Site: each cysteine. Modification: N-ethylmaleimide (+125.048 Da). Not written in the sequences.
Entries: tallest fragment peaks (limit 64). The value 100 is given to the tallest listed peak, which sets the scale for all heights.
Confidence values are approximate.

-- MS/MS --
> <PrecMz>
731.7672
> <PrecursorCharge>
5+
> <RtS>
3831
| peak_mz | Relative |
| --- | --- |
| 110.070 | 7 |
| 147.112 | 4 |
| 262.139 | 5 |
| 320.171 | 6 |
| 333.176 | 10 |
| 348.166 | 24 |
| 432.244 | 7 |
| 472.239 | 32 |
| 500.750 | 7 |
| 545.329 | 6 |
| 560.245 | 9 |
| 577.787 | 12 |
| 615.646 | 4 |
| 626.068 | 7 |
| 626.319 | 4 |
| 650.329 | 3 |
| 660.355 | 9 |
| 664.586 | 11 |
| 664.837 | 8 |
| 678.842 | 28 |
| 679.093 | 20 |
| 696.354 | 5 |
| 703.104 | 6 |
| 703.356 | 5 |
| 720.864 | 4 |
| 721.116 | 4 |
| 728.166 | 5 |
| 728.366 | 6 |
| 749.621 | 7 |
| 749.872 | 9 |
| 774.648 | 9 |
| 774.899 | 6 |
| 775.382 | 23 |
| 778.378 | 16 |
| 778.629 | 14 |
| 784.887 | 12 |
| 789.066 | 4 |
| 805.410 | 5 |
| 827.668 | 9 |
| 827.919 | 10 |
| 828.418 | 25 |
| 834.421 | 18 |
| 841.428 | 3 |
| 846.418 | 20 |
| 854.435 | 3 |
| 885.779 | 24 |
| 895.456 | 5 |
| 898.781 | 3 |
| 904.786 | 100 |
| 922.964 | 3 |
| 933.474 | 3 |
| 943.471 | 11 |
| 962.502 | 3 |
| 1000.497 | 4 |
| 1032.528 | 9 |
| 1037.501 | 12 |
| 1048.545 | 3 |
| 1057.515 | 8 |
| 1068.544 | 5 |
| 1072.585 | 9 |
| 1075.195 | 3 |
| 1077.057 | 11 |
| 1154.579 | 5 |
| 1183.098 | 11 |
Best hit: (-17.03)-QVHPDPSLLTRPEDIEHNRPVSPGGPADDLVADK
Confidence: firm, 99%
Runners-up: none close
Calculated mass: 3653.8074 Da
Bonds covered: 20 of 33
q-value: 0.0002
Taxon: Rhodotorula toruloides
Assigned peaks: 110.07 = imm(H), 147.11 = y1, 262.14 = y2, 320.17 = a3, 333.18 = y3, 348.17 = b3, 432.24 = y4, 472.24 = y9^2+, 500.75 = y10^2+, 545.33 = y5, 560.25 = b5, 577.79 = y12^2+, 615.65 = y18^3+, 660.36 = y6, 696.35 = y20^3+, 728.17 = prec-H2O^5+, 728.37 = prec-NH3^5+, 775.38 = y7, 784.89 = b14^2+, 805.41 = b21^3+, 834.42 = b22^3+, 841.43 = b15^2+, 846.42 = y8, 854.44 = y17^2+, 885.78 = b24^3+, 904.79 = b25^3+, 922.96 = y18^2+, 933.47 = y26^3+, 943.47 = y9, 1000.50 = y10, 1032.53 = y29^3+, 1037.50 = b29^3+, 1057.52 = y11, 1075.20 = b30^3+

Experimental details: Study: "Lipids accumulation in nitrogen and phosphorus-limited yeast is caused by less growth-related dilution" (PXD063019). Species listed for the study: Yarrowia lipolytica and Rhodotorula toruloides. The proteins underwent trypsin digestion. Acquired with HCD fragmentation.